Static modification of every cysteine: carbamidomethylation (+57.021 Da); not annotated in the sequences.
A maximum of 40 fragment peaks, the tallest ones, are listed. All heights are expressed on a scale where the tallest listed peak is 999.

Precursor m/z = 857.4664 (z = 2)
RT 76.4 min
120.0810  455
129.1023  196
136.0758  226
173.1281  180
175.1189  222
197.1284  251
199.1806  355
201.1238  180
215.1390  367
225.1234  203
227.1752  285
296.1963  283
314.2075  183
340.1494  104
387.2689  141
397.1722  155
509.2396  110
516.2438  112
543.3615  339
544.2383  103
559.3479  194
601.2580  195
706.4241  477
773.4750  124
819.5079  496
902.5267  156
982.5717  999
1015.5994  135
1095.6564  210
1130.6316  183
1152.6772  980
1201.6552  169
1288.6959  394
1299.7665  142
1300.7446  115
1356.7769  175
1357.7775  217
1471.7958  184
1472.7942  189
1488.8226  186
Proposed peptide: ELDGFGLYLYGVVLR, very strong, 99%
PTMs: none | Formula: C82H124N18O22 | Theoretical neutral mass: 1712.9138 Da | Cleavages seen: 10 of 14 | From protein: Cell division cycle protein 23 homolog (CDC23, Q9UJX2) | Observed mass: 1712.918 Da
Marked peaks:
y1 +R	175.1189
y3 +VL	387.2689
y5 +GV	543.3615
y6 +Y	706.4241
y7 +L	819.5079
y8 +Y	982.5717
y9 +L	1095.6564
y10 +G	1152.6772
y12 +GF	1356.7769
y13 +D	1471.7958
b2-H2O	225.1234
b3-H2O	340.1494
b4-H2O	397.1722
b5-H2O	544.2383
b6-H2O	601.2580
a2	215.1390
immonium F	120.0810
immonium Y	136.0758
y12 M+1	1357.7775
y13 M+1	1472.7942

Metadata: The sample material stems from Homo sapiens. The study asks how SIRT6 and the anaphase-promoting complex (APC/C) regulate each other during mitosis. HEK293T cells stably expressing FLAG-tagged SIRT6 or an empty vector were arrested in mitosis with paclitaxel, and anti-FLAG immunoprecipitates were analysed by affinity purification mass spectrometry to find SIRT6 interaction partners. Experimental condition: strain: HEK293T; material: cells; treatment: paclitaxel (mitotic arrest); time: mitosis; medium: DMEM with 10% fetal bovine serum; extract: anti-FLAG immunoprecipitation, in-gel digest. Proteins were subjected to digestion with trypsin. The fragmentation method was HCD, and the measurements were made on Q Exactive HF.